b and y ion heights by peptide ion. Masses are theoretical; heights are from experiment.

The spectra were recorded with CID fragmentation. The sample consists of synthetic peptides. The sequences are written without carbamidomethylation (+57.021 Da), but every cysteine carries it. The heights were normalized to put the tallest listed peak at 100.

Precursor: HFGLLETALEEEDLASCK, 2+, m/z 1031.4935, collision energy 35
285.135 / 0.7 (b2)
307.143 / 0.8 (y2)
342.156 / 10.3 (b3)
394.175 / 19.9 (y3)
455.240 / 14.1 (b4)
465.213 / 22.6 (y4)
540.729 / 11.8 (y9^2+)
556.293 / 1.7 (b10^2+)
568.324 / 40.5 (b5)
578.297 / 43.0 (y5)
597.271 / 3.2 (y10^2+)
620.814 / 5.3 (b11^2+)
685.335 / 11.4 (b12^2+)
693.324 / 35.1 (y6)
697.367 / 41.7 (b6)
742.849 / 11.7 (b13^2+)
798.414 / 36.1 (b7)
799.391 / 9.2 (b14^2+)
804.377 / 6.5 (y14^2+)
822.366 / 35.5 (y7)
869.452 / 86.9 (b8)
878.425 / 5.8 (b16^2+)
951.409 / 57.8 (y8)
958.441 / 20.6 (b17^2+)
962.964 / 78.8 (y17^2+)
982.536 / 93.1 (b9)
1080.451 / 96.1 (y9)
1111.578 / 41.3 (b10)
1193.535 / 94.1 (y10)
1240.621 / 38.2 (b11)
1264.573 / 54.7 (y11)
1365.620 / 97.6 (y12)
1369.663 / 26.3 (b12)
1484.690 / 72.6 (b13)
1494.663 / 93.2 (y13)
1597.774 / 33.6 (b14)
1607.747 / 72.0 (y14)
1668.812 / 48.8 (b15)
1720.831 / 12.1 (y15)
1755.844 / 19.5 (b16)
1777.852 / 100.0 (y16)

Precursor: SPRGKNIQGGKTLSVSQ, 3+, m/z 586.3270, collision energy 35
171.100 / 0.6 (b3^2+)
185.092 / 0.2 (b2)
234.108 / 12.9 (y2)
320.680 / 0.7 (b6^2+)
333.177 / 0.7 (y3)
341.193 / 14.4 (b3)
377.222 / 6.4 (b7^2+)
398.215 / 0.9 (b4)
410.232 / 2.4 (y8^2+)
420.209 / 2.2 (y4)
441.251 / 5.2 (b8^2+)
469.762 / 8.9 (b9^2+)
498.273 / 4.4 (b10^2+)
502.772 / 4.3 (y10^2+)
526.310 / 24.1 (b5)
533.293 / 1.8 (y5)
562.320 / 3.7 (b11^2+)
612.844 / 2.5 (b12^2+)
616.336 / 1.1 (y12^2+)
634.341 / 1.6 (y6)
640.353 / 2.0 (b6)
669.386 / 16.1 (b13^2+)
680.383 / 3.0 (y13^2+)
708.894 / 18.7 (y14^2+)
712.902 / 17.5 (b14^2+)
753.437 / 19.1 (b7)
762.436 / 87.1 (y7)
762.436 / 87.1 (b15^2+)
786.944 / 1.3 (y15^2+)
805.952 / 100.0 (b16^2+)
819.457 / 1.6 (y8)
835.471 / 0.2 (y16^2+)
876.479 / 13.9 (y9)
881.495 / 4.0 (b8)
938.517 / 0.6 (b9)
995.538 / 0.7 (b10)
1004.537 / 2.1 (y10)
1117.621 / 0.2 (y11)
1224.681 / 0.1 (b12)
1231.664 / 0.1 (y12)
1416.781 / 0.1 (y14)
1424.797 / 0.2 (b14)

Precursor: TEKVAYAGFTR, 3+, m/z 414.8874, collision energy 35
138.587 / 0.1 (y2^2+)
175.119 / 1.3 (y1)
180.100 / 0.1 (b3^2+)
212.121 / 5.3 (y3^2+)
229.634 / 0.1 (b4^2+)
240.632 / 11.7 (y4^2+)
265.153 / 0.9 (b5^2+)
276.150 / 41.5 (y5^2+)
276.167 / 41.5 (y2)
346.684 / 15.5 (b6^2+)
357.682 / 11.9 (y6^2+)
382.203 / 65.1 (b7^2+)
393.201 / 2.1 (y7^2+)
423.235 / 24.6 (y3)
442.735 / 0.2 (y8^2+)
458.261 / 1.0 (b4)
480.257 / 100.0 (y4)
484.248 / 4.3 (b9^2+)
506.782 / 18.5 (y9^2+)
529.298 / 9.1 (b5)
534.772 / 1.4 (b10^2+)
551.294 / 25.1 (y5)
571.304 / 4.8 (y10^2+)
692.361 / 19.7 (b6)
714.357 / 1.5 (y6)
763.398 / 9.3 (b7)
785.394 / 0.3 (y7)
820.420 / 2.8 (b8)
884.462 / 0.3 (y8)
967.488 / 0.1 (b9)

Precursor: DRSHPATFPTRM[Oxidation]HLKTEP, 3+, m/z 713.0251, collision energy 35
245.113 / 1.6 (y2)
248.617 / 0.7 (b4^2+)
272.135 / 1.4 (b2)
294.174 / 0.4 (y5^2+)
297.143 / 0.6 (b5^2+)
332.662 / 2.4 (b6^2+)
346.161 / 3.7 (y3)
359.167 / 10.0 (b3)
362.703 / 1.4 (y6^2+)
383.186 / 5.8 (b7^2+)
436.221 / 2.1 (y7^2+)
474.256 / 21.2 (y4)
496.226 / 14.2 (b4)
505.246 / 5.3 (b9^2+)
514.271 / 5.7 (y8^2+)
555.770 / 24.4 (b10^2+)
564.795 / 2.7 (y9^2+)
587.340 / 7.3 (y5)
593.279 / 12.8 (b5)
613.322 / 9.9 (y10^2+)
633.821 / 8.3 (b11^2+)
664.316 / 9.1 (b6)
686.856 / 8.7 (y11^2+)
724.399 / 1.7 (y6)
737.380 / 1.3 (y12^2+)
765.364 / 2.3 (b7)
772.898 / 0.5 (y13^2+)
775.868 / 33.8 (b13^2+)
821.424 / 4.4 (y14^2+)
832.410 / 60.8 (b14^2+)
871.434 / 2.0 (y7)
896.457 / 100.0 (b15^2+)
912.432 / 19.1 (b8)
933.470 / 5.8 (y16^2+)
1009.485 / 0.4 (b9)
1011.502 / 30.2 (b17^2+)
1011.521 / 30.2 (y17^2+)
1027.535 / 2.1 (y8)
1110.533 / 4.5 (b10)
1128.583 / 2.3 (y9)
1225.636 / 4.0 (y10)
1372.704 / 0.3 (y11)
1473.752 / 0.6 (y12)
1641.842 / 0.4 (y14)